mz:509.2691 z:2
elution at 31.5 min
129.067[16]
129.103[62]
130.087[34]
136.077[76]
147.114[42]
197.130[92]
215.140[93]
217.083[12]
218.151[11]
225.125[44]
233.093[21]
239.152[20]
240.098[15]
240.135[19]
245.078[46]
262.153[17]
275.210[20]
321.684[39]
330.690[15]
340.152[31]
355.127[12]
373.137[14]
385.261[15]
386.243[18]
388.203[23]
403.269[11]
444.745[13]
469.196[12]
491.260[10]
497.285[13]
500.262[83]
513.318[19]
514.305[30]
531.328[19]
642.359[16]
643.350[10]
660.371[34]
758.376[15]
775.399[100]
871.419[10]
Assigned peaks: 775.399: y6; 215.140: a2; 500.262: parent-H2O^2; 129.103: y1-H2O; 245.078: DE internal; 225.125: b2-H2O; 147.114: y1; 321.684: y5-H2O^2; 660.371: y5; 130.087: y1-NH3; 340.152: b3-H2O; 514.305: y4-NH3; 388.203: y6^2; 275.210: y2; 531.328: y4; 513.318: y4-H2O; 386.243: y3-NH3; 642.359: y5-H2O; 385.261: y3-H2O; 330.690: y5^2; 758.376: y6-NH3; 373.137: DEQ internal; 444.745: y7^2; 217.083: DE-CO internal; 355.127: DEQ-H2O internal; 469.196: b4-H2O; 403.269: y3; 643.350: y5-NH3; 871.419: b7
Interpretation: ELDEQQKK
Probability correct: 99%
Chemical formula: C42H72N12O17
Calculated monoisotopic mass: 1016.5138 Da
Share of listed intensity explained: 74%
Bonds covered: 7 of 7
Protein match: Dual specificity mitogen-activated protein kinase kinase 2 (MAP2K2, P36507)
Neutral mass: 1016.524 Da
Order not shown by the fragments: none

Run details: Material from Homo sapiens was analysed. For these spectra the fragmentation method was HCD.